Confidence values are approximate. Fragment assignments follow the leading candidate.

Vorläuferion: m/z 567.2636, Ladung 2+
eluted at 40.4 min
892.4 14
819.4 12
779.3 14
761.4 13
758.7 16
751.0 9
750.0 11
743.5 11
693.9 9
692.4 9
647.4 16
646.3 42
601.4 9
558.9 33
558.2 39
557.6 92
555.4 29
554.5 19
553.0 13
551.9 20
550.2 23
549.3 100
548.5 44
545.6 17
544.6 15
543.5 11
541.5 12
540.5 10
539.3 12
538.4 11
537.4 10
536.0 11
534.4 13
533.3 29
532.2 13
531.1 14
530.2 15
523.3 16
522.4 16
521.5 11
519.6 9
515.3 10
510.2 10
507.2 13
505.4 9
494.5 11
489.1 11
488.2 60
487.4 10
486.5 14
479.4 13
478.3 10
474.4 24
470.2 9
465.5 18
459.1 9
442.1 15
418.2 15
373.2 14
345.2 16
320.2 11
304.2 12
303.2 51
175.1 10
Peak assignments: 175.1 [y1]; 303.2 [y2]; 345.2 [a4]; 373.2 [b4]; 418.2 [y3]; 488.2 [b5]; 489.1 [b5 13C]; 533.3 [y4]; 534.4 [y4 13C]; 558.2 [parent-H2O 2+]; 646.3 [y5]; 647.4 [y5 13C]; 761.4 [y6]
Assignment: [Gln->pyro-Glu]-QGGFDLDDKR [almost certain, 99%]
Elemental formula: C48H72N14O18; Matched intensity: 27%; Backbone bonds with an ion: 6 of 9; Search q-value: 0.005; From protein: CRISPR-associated protein Cas7 (cas7, D4GQN6); Neutral mass: 1132.513 Da; Order taken from the database: Q1-F4

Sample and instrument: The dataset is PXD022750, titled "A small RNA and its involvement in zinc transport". Derived from Haloferax volcanii. The study characterises the small RNA s479 of the halophilic archaeon Haloferax volcanii by comparing a s479 deletion strain with the wild type. Triplicate cultures of each strain were split into cytosolic and membrane fractions, and each fraction was analysed by label-free GeLC-MS/MS to find proteins under s479 control. Sample conditions: strain: H66; genotype: wild type; material: cells; extract: cytosolic fraction; medium: Hv-Ca medium with uracil; time: exponential phase (OD650 0.6-0.74). Enzyme: trypsin. Run on LTQ Orbitrap Velos, fragmented with CID. The fragment scans are low resolution (about ±0.5 m/z).